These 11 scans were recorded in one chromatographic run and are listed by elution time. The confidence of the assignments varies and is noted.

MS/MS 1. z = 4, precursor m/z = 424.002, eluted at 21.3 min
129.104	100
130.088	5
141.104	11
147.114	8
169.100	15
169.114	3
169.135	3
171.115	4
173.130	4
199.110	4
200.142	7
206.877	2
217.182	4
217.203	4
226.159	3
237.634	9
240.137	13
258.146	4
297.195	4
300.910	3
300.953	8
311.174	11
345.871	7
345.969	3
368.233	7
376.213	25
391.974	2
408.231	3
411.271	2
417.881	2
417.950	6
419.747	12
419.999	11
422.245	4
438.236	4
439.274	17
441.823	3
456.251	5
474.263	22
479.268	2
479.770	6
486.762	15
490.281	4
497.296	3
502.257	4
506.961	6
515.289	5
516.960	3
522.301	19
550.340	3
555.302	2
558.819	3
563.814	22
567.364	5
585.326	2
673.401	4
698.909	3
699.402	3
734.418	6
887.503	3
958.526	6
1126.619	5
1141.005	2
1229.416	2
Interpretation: KPAAAKPAAS[+27.9949]VAKPTEK
Match confidence: fairly confident
Annotation: 147.11: y1+, 474.26: y4+, 237.63: y4++, 673.40: y6+, 887.50: y8+, 958.53: y9+, 479.77: y9++, 515.29: y10++, 1126.62: y11+, 563.81: y11++, 376.21: y11+++, 698.91: y14++, 734.42: y15++, 522.30: y16+++, 226.16: b2+, 297.20: b3+, 368.23: b4+, 439.27: b5+, 567.36: b6+, 129.10: y1-H2O+, 130.09: y1-NH3+, 258.15: y2-H2O+, 456.25: y4-H2O+, 585.33: y5-NH3+, 555.30: y11-NH3++, 422.25: b5-NH3+, 550.34: b6-NH3+, 419.75: prec-NH3++++, 141.10: PA-CO internal, 169.10: PA internal, 171.12: VA internal, 199.11: PT internal, 200.14: AK internal, 240.14: PAA internal, 311.17: PAAA internal, 420.00: prec-NH3++++ 13C

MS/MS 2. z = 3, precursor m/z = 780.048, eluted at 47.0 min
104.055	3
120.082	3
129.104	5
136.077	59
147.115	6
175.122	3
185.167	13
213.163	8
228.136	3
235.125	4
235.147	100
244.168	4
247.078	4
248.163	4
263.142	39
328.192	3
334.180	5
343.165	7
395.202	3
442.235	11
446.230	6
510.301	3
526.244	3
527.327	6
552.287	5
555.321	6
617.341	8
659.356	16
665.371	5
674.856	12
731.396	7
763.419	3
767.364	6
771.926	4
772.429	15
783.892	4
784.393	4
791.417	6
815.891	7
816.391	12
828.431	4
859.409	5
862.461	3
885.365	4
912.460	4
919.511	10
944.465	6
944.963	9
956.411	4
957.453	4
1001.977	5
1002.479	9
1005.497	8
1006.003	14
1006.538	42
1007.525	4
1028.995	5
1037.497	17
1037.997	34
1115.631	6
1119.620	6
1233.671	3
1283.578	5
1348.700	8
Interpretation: YVADGISPHLAQQATEEMM[+15.9949]TK as its M+2 isotope
Match confidence: fairly confident
Other candidates: YVADGISPHLAQQATEEM[+15.9949]MTK as its M+2 isotope (doubtful)
Annotation for the first candidate: 147.12: y1+, 248.16: y2+, 395.20: y3+, 526.24: y4+, 956.41: y8+, 1283.58: y11+, 767.36: y13++, 815.89: y14++, 859.41: y15++, 944.47: y17++, 1001.98: y18++, 1037.50: y19++, 263.14: b2+, 334.18: b3+, 129.10: y1-H2O+, 783.89: y14-CH4SO++, 912.46: y17-CH4SO++, 1005.50: y19-CH4SO++, 235.15: a2+, 343.17: VADG internal, 104.06: imm(M), 136.08: imm(Y), 784.39: y14-CH4SO++ 13C, 816.39: y14++ 13C, 944.96: y17++ 13C, 1002.48: y18++ 13C, 1006.00: y19-CH4SO++ 13C, 1038.00: y19++ 13C

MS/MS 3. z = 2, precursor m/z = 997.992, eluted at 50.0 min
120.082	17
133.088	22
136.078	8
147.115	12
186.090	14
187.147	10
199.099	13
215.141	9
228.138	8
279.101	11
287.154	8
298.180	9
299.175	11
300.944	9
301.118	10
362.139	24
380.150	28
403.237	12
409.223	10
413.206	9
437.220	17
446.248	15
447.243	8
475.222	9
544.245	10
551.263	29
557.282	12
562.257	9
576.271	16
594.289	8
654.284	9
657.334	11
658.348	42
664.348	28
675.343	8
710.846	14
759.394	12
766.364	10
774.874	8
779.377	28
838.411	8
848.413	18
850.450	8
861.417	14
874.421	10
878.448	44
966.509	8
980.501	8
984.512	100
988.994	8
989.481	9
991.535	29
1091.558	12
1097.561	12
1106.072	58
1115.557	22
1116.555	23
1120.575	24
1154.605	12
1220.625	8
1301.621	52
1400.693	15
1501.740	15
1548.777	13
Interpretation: YDTITVGEMPGATPDDAIK as its M+1 isotope
Match confidence: confident
Annotation: 147.12: y1+, 658.35: y6+, 759.39: y7+, 984.51: y10+, 1115.56: y11+, 1301.62: y13+, 1400.69: y14+, 1501.74: y15+, 279.10: b2+, 380.15: b3+, 594.29: b5+, 966.51: y10-H2O+, 362.14: b3-H2O+, 475.22: b4-H2O+, 576.27: b5-H2O+, 675.34: b6-H2O+, 861.42: b8-H2O+, 136.08: imm(Y), 1116.56: y11+ 13C

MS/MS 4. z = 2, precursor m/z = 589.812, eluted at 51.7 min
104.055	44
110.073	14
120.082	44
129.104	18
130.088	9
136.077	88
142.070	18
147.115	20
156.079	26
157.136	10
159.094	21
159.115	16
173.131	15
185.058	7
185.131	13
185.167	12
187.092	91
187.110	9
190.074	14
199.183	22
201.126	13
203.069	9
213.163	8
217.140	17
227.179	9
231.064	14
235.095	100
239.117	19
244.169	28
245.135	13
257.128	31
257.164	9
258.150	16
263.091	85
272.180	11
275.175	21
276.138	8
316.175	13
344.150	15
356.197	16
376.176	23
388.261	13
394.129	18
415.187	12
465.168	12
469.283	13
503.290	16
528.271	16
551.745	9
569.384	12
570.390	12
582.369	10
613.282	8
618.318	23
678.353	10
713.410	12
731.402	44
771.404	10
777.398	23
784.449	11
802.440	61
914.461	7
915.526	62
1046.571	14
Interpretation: MMLALDDIQK as its M+1 isotope
Match confidence: confident
Annotation: 147.12: y1+, 275.18: y2+, 388.26: y3+, 503.29: y4+, 618.32: y5+, 731.40: y6+, 802.44: y7+, 915.53: y8+, 1046.57: y9+, 263.09: b2+, 376.18: b3+, 129.10: y1-H2O+, 130.09: y1-NH3+, 257.16: y2-H2O+, 258.15: y2-NH3+, 235.10: a2+, 316.18: MLA internal, 344.15: LDD internal, 415.19: ALDD internal, 104.06: imm(M)

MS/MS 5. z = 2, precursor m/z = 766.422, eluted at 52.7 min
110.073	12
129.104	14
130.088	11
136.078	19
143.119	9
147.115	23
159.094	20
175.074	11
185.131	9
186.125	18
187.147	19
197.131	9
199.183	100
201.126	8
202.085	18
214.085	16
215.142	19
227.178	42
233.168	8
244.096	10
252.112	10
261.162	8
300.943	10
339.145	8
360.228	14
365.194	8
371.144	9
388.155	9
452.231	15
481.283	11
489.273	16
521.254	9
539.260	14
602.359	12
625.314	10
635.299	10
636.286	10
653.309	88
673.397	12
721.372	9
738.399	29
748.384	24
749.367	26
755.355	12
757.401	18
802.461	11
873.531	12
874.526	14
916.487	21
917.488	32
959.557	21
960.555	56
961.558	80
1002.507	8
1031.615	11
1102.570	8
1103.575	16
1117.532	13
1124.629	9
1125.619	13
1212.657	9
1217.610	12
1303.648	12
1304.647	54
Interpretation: IISNWDQALENVK as its M+2 isotope
Match confidence: leaning
Other candidates: IISN[+0.9840]WDQALENVK as its M+1 isotope (doubtful)
Annotation for the first candidate: 147.12: y1+, 360.23: y3+, 489.27: y4+, 602.36: y5+, 673.40: y6+, 916.49: y8+, 1102.57: y9+, 1303.65: y11+, 227.18: b2+, 129.10: y1-H2O+, 130.09: y1-NH3+, 199.18: a2+, 159.09: imm(W), 917.49: y8+ 13C, 1103.58: y9+ 13C, 1304.65: y11+ 13C

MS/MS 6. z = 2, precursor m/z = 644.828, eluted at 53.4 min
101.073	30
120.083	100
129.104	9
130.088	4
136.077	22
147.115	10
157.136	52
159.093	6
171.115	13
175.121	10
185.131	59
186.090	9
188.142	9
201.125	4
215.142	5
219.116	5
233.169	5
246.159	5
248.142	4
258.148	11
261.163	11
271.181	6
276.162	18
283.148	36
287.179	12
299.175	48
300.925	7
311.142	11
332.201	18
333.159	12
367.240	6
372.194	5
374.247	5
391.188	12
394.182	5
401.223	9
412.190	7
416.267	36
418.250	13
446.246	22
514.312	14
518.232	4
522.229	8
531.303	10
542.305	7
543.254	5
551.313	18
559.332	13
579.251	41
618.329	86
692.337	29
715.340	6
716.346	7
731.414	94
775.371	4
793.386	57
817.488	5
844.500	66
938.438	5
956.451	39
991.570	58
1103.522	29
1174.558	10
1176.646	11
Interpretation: LAFYTLGMDEK as its M+1 isotope
Match confidence: confident
Annotation: 147.12: y1+, 276.16: y2+, 391.19: y3+, 522.23: y4+, 579.25: y5+, 692.34: y6+, 793.39: y7+, 956.45: y8+, 1103.52: y9+, 1174.56: y10+, 185.13: b2+, 332.20: b3+, 129.10: y1-H2O+, 130.09: y1-NH3+, 258.15: y2-H2O+, 775.37: y7-H2O+, 938.44: y8-H2O+, 543.25: y9-H2O++, 157.14: a2+, 394.18: FYT-H2O internal, 412.19: FYT internal, 120.08: imm(F), 136.08: imm(Y)

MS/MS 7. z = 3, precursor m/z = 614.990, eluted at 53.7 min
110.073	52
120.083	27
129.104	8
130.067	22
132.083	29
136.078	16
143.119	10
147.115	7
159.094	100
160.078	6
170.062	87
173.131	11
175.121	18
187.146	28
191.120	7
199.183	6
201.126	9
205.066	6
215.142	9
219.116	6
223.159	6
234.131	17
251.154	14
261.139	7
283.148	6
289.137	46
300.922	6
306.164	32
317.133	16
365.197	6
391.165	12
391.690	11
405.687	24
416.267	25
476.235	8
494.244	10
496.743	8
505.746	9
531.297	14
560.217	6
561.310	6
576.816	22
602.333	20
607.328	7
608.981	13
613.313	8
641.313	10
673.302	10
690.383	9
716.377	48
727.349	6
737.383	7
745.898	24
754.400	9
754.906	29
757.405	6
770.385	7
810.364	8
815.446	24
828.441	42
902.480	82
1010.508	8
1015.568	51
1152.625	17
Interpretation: WFENLHLSVNADQIR as its M+1 isotope
Match confidence: confident
Annotation: 175.12: y1+, 416.27: y3+, 531.30: y4+, 602.33: y5+, 716.38: y6+, 815.45: y7+, 902.48: y8+, 1015.57: y9+, 1152.63: y10+, 576.82: y10++, 690.38: y12++, 754.91: y13++, 828.44: y14++, 745.90: y13-H2O++, 560.22: b4-NH3+, 673.30: b5-NH3+, 810.36: b6-NH3+, 405.69: b6-NH3++, 505.75: b8-NH3++, 306.16: a2+, 608.98: prec-NH3+++, 173.13: LS-CO internal, 201.13: LS internal, 223.16: LH-CO internal, 251.15: LH internal, 365.20: NLH internal, 391.17: FEN internal, 494.24: ENLH internal, 110.07: imm(H), 120.08: imm(F), 159.09: imm(W)

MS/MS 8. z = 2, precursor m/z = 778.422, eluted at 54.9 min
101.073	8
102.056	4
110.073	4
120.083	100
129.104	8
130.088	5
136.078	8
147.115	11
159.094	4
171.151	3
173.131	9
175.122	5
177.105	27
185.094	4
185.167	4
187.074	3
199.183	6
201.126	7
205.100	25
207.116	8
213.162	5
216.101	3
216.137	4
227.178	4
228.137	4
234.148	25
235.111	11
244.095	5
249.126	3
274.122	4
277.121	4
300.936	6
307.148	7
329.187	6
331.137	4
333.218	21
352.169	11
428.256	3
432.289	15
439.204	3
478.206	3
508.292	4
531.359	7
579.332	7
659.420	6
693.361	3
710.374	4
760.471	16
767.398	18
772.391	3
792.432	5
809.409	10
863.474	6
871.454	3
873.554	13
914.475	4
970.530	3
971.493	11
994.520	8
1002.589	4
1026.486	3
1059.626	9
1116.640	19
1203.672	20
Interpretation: GFFSGGELTQVVVSK as its M+1 isotope
Match confidence: confident
Annotation: 147.12: y1+, 234.15: y2+, 333.22: y3+, 432.29: y4+, 531.36: y5+, 659.42: y6+, 760.47: y7+, 873.55: y8+, 1002.59: y9+, 1059.63: y10+, 1116.64: y11+, 1203.67: y12+, 205.10: b2+, 352.17: b3+, 439.20: b4+, 129.10: y1-H2O+, 130.09: y1-NH3+, 216.14: y2-H2O+, 177.11: a2+, 187.07: GE internal, 207.12: FS-CO internal, 228.14: QV internal, 235.11: FS internal, 244.10: GGE internal, 329.19: TQV internal, 428.26: TQVV internal, 101.07: imm(Q), 102.06: imm(E), 120.08: imm(F)

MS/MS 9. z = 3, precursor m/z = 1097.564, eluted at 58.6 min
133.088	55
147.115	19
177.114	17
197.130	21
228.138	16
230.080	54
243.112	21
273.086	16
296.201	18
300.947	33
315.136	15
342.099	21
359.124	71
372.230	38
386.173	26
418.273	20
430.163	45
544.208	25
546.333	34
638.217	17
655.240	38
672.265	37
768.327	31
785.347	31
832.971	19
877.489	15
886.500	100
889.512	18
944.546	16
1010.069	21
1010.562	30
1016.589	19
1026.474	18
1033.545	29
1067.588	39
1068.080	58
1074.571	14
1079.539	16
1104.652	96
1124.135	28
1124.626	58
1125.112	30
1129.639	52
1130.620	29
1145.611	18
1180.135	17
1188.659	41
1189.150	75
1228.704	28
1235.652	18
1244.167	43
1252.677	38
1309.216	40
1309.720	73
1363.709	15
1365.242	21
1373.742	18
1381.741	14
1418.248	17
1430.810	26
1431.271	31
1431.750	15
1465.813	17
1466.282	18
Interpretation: DNEANQLQELDNQLAQ[+0.9840]HVVGQDIAVQTVAK as its M+1 isotope
Match confidence: tentative
Other candidates: DNEANQLQELDN[+0.9840]QLAQHVVGQDIAVQTVAK as its M+1 isotope (doubtful); DNEANQLQELDNQLAQHVVGQDIAVQTVAK as its M+2 isotope (doubtful)
Annotation for the first candidate: 147.12: y1+, 418.27: y4+, 546.33: y5+, 944.55: y9+, 1129.64: y11+, 1228.70: y12+, 832.97: y16++, 889.51: y17++, 1010.56: y19++, 1068.08: y20++, 1124.63: y21++, 1189.15: y22++, 1309.72: y24++, 1373.74: y25++, 1466.28: y27++, 230.08: b2+, 359.12: b3+, 430.16: b4+, 544.21: b5+, 672.27: b6+, 785.35: b7+, 1180.14: y22-H2O++, 1244.17: y23-H2O++, 1365.24: y25-NH3++, 342.10: b3-NH3+, 655.24: b6-NH3+, 768.33: b7-NH3+, 315.14: NEA internal

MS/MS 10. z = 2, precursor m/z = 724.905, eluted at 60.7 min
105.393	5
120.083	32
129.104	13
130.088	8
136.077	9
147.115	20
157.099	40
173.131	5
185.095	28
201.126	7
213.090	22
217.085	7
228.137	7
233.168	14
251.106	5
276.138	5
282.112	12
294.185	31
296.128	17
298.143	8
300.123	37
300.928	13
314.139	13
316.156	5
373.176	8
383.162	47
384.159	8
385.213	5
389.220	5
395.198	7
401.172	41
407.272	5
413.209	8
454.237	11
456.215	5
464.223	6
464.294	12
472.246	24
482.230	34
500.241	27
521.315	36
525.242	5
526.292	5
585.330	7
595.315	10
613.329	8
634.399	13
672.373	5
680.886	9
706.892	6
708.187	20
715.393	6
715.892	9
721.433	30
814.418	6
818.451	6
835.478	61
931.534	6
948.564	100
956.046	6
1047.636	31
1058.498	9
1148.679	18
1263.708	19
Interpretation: SPDTVLNSIGGIFK as its M+1 isotope
Match confidence: confident
Annotation: 147.12: y1+, 294.19: y2+, 407.27: y3+, 464.29: y4+, 521.32: y5+, 634.40: y6+, 721.43: y7+, 835.48: y8+, 948.56: y9+, 1047.64: y10+, 1148.68: y11+, 1263.71: y12+, 680.89: y13++, 185.10: b2+, 300.12: b3+, 401.17: b4+, 500.24: b5+, 613.33: b6+, 129.10: y1-H2O+, 130.09: y1-NH3+, 818.45: y8-NH3+, 931.53: y9-NH3+, 672.37: y13-NH3++, 282.11: b3-H2O+, 383.16: b4-H2O+, 482.23: b5-H2O+, 595.32: b6-H2O+, 157.10: a2+, 373.18: a4+, 472.25: a5+, 585.33: a6+, 715.39: prec-H2O++, 715.89: prec-NH3++, 173.13: TV-CO internal, 201.13: TV internal, 213.09: PD internal, 217.09: DT internal, 228.14: LN internal, 296.13: PDT-H2O internal, 298.14: DTV-H2O internal, 314.14: PDT internal, 316.16: DTV internal, 413.21: PDTV internal, 526.29: PDTVL internal, 120.08: imm(F)

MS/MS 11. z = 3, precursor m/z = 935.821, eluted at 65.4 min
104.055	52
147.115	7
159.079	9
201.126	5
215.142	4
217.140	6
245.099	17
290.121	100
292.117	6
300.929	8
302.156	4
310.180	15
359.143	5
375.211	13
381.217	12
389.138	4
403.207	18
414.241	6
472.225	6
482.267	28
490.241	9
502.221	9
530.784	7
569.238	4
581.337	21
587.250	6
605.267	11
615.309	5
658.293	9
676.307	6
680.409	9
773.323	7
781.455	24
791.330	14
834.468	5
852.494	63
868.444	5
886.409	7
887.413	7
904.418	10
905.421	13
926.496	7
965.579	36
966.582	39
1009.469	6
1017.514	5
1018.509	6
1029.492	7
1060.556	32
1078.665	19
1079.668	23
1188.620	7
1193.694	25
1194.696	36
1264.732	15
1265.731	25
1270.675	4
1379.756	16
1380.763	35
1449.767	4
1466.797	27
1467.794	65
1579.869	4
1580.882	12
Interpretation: LGIMADWQNPYITLQPEFEAAQLR as its M+1 isotope
Match confidence: doubtful
Annotation: 1060.56: y9+, 530.78: y9++, 1188.62: y10+, 1029.49: b9+, 104.06: imm(M)

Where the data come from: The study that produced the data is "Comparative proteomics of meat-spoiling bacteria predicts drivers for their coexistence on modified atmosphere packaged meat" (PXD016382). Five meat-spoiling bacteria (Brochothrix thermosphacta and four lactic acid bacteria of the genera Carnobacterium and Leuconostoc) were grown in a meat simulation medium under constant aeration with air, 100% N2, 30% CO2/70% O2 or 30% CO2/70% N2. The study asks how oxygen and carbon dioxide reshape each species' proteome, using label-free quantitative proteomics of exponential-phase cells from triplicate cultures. Recorded for this sample: material: bacterial cells; medium: meat simulation medium; time: exponential growth phase. Digest: trypsin. Fragmentation by HCD; spectra measured on Q Exactive HF-X.